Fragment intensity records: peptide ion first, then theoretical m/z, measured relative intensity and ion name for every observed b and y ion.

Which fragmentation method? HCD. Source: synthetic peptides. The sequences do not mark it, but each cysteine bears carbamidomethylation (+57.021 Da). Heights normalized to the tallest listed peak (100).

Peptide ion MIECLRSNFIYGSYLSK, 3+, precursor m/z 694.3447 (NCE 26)
147.113	2	y1
234.145	4	y2
245.132	14	b2
347.229	2	y3
374.174	2	b3
409.208	5	y7^2+
502.736	5	b8^2+
576.270	14	b9^2+
597.324	2	y5
632.812	1	b10^2+
654.346	17	y6
717.872	6	y12^2+
774.414	2	y13^2+
803.390	2	b6
817.409	47	y7
854.430	22	y14^2+
918.951	100	y15^2+
930.493	9	y8
975.493	26	y16^2+
1004.465	7	b8
1151.534	15	b9
1264.618	4	b10

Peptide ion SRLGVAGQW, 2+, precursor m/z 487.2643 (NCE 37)
205.097	85	y1
244.140	19	b2
414.246	25	b4
513.314	75	b5
584.352	78	b6
641.373	100	b7
769.432	90	b8

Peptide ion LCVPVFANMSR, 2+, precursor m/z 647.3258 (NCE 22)
175.119	1	y1
262.151	1	y2
274.122	43	b2
373.190	37	b3
393.191	1	y3
461.234	14	y8^2+
470.243	1	b4
507.234	1	y4
510.768	14	y9^2+
569.312	2	b5
578.271	3	y5
590.784	2	y10^2+
716.380	1	b6
725.340	6	y6
787.417	1	b7
824.408	2	y7
921.461	100	y8
1020.530	17	y9
1180.560	1	y10

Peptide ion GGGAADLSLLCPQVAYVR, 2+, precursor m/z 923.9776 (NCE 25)
172.072	1	b3
175.119	3	y1
243.109	6	b4
274.187	5	y2
314.146	7	b5
429.173	11	b6
437.251	9	y3
508.288	17	y4
542.257	17	b7
607.356	4	y5
629.289	12	b8
735.415	1	y6
742.373	15	b9
802.927	1	y14^2+
832.468	77	y7
838.445	2	y15^2+
855.457	18	b10
992.498	100	y8
1015.488	14	b11
1105.582	71	y9
1218.666	33	y10
1305.698	68	y11
1339.667	4	b14
1410.705	3	b15
1418.782	16	y12
1533.809	14	y13
1573.768	1	b16
1604.846	3	y14